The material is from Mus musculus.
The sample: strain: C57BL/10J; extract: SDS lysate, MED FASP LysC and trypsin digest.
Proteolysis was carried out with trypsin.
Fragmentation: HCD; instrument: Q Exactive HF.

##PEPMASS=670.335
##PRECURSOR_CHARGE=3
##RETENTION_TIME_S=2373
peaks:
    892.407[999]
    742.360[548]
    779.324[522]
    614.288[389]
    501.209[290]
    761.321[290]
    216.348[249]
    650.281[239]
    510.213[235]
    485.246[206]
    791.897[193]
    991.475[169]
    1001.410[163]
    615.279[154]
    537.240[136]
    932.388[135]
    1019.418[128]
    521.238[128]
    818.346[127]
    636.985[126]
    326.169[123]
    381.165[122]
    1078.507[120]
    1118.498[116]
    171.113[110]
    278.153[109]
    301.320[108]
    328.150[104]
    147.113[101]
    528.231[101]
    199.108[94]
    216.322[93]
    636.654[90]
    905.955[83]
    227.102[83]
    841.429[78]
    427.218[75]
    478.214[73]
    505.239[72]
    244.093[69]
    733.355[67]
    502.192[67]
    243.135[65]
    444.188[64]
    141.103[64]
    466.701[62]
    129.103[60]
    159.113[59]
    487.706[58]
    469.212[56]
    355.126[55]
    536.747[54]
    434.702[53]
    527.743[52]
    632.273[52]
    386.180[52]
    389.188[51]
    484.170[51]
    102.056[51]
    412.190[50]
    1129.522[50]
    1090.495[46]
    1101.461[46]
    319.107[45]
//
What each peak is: 147.113 (y1 +K), 1129.522 (y10), 742.360 (y14(2+)), 791.897 (y15(2+) +V), 841.429 (y16(2+) +V), 905.955 (y17(2+) +E), 636.654 (y18(3+) +P), 199.108 (b2 +TP), 328.150 (b3 +E), 427.218 (b4 +V), 129.103 (y1-18), 521.238 (y9-17(2+)), 733.355 (y14-18(2+)), 171.113 (a2), 102.056 (immonium E), 636.985 (y18(3+)+i)
ID: TPEVVPSVAAEESHRGSEK
Assignment confidence: strong
Cleavages seen: 7 of 18; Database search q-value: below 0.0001; Residues whose order the peaks leave open: P6-A9, A10-E18
Probable second peptide in the scan: NRDVEM(+15.99)GNSVIEENEMK, charge 3, m/z 670.64; its peaks: 278.153 (y2), 386.180 (b3), 485.246 (b4), 614.288 (b5), 650.281 (y5), 761.321 (b6), 779.324 (y6), 818.346 (b7), 892.407 (y7), 932.388 (b8), 991.475 (y8), 1019.418 (b9), 1078.507 (y9)